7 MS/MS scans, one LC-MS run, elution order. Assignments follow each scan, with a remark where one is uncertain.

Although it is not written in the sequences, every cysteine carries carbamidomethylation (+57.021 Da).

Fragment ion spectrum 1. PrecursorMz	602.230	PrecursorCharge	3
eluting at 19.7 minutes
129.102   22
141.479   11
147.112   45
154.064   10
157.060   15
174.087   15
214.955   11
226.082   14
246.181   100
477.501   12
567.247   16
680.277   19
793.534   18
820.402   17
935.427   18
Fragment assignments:
mz,ion
129.102,y1-H2O
147.112,y1
174.087,a2
246.181,y2
567.247,y10-H3PO4^2
820.402,y7
935.427,y8
Top hit: NSQEDS[+79.9663]EDSEDKDVK
How sure: 60%
Competing matches: NS[+79.9663]QEDSEDSEDKDVK [25%]
Too few site-determining ions to place the modification firmly.
Protein's organism: Homo sapiens
Observed mass: 1803.668 Da

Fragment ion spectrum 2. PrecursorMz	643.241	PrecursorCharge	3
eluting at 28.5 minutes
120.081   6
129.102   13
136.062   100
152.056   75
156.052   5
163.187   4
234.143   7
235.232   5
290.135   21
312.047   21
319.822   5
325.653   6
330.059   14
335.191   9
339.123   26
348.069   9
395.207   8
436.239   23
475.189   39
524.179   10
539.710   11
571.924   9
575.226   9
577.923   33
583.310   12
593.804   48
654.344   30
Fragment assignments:
mz,ion
120.081,F immonium
129.102,y1-H2O
234.143,y2
290.135,b5-H3PO4^2
325.653,b6-H3PO4^2
335.191,y3
339.123,b5^2
436.239,y4
524.179,b9-H3PO4^2
583.310,y5
654.344,y6
Top hit: RTHS[+79.9663]DAS[+79.9663]DDEAFTTSK
How sure: 75%
Competing matches: RT[+79.9663]HSDAS[+79.9663]DDEAFTTSK [25%]
Too few site-determining ions to place the modification firmly.
Protein's organism: Homo sapiens
Observed mass: 1926.701 Da

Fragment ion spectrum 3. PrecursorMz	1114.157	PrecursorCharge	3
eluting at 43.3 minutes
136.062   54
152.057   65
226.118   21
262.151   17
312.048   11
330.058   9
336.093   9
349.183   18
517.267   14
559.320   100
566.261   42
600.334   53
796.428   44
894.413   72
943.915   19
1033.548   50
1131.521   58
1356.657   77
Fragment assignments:
mz,ion
226.118,int(PQ)
262.151,y2
336.093,int(PAS[+79.9663])
349.183,y3
559.320,y5
566.261,y11-H3PO4^2
600.334,b6
796.428,y8-H3PO4
894.413,y8
943.915,y18-H3PO4^2
1131.521,y11-H3PO4
1356.657,b14
Top hit: KASVVDPSTESSPAPQEGSEQPAS[+79.9663]PAS[+79.9663]PLSSR
How sure: 60%
Observed mass: 3339.449 Da

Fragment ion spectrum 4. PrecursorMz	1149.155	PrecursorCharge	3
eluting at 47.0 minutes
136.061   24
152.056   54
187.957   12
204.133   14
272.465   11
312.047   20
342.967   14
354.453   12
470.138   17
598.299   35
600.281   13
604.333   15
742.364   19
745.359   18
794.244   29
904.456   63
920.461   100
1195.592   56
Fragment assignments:
mz,ion
204.133,y2
598.299,y12^2
745.359,y16-H3PO4^2
904.456,y9
920.461,y20-H3PO4^2
1195.592,y12
Top hit: [+42.0106]-AAPS[+79.9663]PSGGGGSGGGSGSGTPGPVGS[+79.9663]PAPGHPAVSSMQGK
How sure: 25%
Competing matches: [+42.0106]-AAPSPSGGGGSGGGSGSGT[+79.9663]PGPVGS[+79.9663]PAPGHPAVSSMQGK [5%]; [+42.0106]-AAPSPS[+79.9663]GGGGSGGGSGSGTPGPVGS[+79.9663]PAPGHPAVSSMQGK [5%]; [+42.0106]-AAPSPSGGGGS[+79.9663]GGGSGSGTPGPVGS[+79.9663]PAPGHPAVSSMQGK [5%]
Too few site-determining ions to place the modification firmly.
Observed mass: 3444.443 Da

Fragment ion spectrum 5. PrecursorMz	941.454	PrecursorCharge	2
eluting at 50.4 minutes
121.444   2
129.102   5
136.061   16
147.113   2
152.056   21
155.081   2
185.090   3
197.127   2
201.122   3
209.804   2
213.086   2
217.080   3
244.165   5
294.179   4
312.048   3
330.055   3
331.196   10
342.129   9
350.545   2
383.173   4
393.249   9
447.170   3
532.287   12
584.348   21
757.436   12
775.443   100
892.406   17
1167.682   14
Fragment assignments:
mz,ion
129.102,y1-H2O
147.113,y1
185.090,int(SP)
197.127,int(PV)
213.086,b2-H2O
217.080,int(SE)
244.165,y2
294.179,int(PPV)
331.196,y3
342.129,b3-H2O
393.249,int(PPVV)
447.170,b4
532.287,int(PPLHS)
584.348,y11^2
757.436,y7-H2O
775.443,y7
1167.682,y11
Top hit: [+42.0106]-TSESTS[+79.9663]PPVVPPLHSPK
How sure: 75%
Competing matches: [+42.0106]-TS[+79.9663]ESTSPPVVPPLHSPK [5%]; [+42.0106]-TSEST[+79.9663]SPPVVPPLHSPK [5%]
Too few site-determining ions to place the modification firmly.
Protein's organism: Homo sapiens
Observed mass: 1880.893 Da

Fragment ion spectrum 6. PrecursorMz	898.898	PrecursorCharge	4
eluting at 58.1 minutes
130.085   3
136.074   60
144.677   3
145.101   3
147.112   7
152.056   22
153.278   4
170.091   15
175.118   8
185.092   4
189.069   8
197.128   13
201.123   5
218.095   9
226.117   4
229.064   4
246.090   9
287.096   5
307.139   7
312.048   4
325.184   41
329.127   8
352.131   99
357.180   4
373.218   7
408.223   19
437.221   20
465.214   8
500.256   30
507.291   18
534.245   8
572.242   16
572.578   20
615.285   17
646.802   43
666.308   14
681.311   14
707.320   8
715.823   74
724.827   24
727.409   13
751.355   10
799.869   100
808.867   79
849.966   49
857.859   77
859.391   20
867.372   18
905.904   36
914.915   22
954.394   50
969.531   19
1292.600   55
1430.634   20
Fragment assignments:
mz,ion
136.074,Y immonium
175.118,y1
189.069,b2
197.128,int(PV)
201.123,int(TV)
218.095,int(NM-CO)
226.117,int(PQ)
246.090,int(NM)
287.096,int(GDN)
325.184,int(PVQ)
352.131,b3
437.221,a4
465.214,b4
500.256,y4
534.245,y9^2
572.242,y15^3
572.578,y15^3 iso1
615.285,y5
646.802,y11^2
681.311,y12-H3PO4^2
724.827,y13-H3PO4^2
808.867,y15-H3PO4^2
857.859,y15^2
859.391,y16-H3PO4^2
867.372,y7
954.394,y8
1292.600,y11
Top hit: MGYLPVQTVLEGDNMETPASS[+79.9663]PQLSHDDTHSR
How sure: 90%
Molecular formula: C147H231N42O57PS2
Calculated monoisotopic mass: 3591.5647 Da
Matched intensity: 60%
Protein's organism: Homo sapiens
Observed mass: 3591.563 Da

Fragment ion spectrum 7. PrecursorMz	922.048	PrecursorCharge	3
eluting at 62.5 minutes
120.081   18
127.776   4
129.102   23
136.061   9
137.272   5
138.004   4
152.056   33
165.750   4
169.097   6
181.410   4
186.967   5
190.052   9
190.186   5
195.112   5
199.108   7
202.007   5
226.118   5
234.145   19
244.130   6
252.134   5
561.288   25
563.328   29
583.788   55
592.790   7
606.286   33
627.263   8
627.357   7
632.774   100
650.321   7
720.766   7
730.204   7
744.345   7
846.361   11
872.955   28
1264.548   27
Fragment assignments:
mz,ion
120.081,F immonium
129.102,y1-H2O
195.112,int(PP)
199.108,int(TP)
226.118,b3-H2O
234.145,y2
244.130,b3
561.288,y5
583.788,y11-H3PO4^2
632.774,y11^2
744.345,y7-H3PO4
846.361,b8
1264.548,y11
Top hit: SGVDQMDLFGDM[+15.9949]STPPDLNS[+79.9663]PTESK
How sure: 80%
Competing matches: SGVDQM[+15.9949]DLFGDMSTPPDLNS[+79.9663]PTESK [10%]
Too few site-determining ions to place the modification firmly.
Protein's organism: Homo sapiens
Observed mass: 2763.122 Da

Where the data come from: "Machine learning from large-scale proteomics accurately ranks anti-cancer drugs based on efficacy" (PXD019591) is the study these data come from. Sample: Homo sapiens. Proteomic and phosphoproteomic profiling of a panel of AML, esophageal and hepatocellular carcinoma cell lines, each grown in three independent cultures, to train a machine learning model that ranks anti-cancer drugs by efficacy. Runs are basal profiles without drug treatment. Recorded for this sample: material: cancer cell line. Enzymatic digestion was performed using trypsin. For these measurements the instrument was Q Exactive Plus.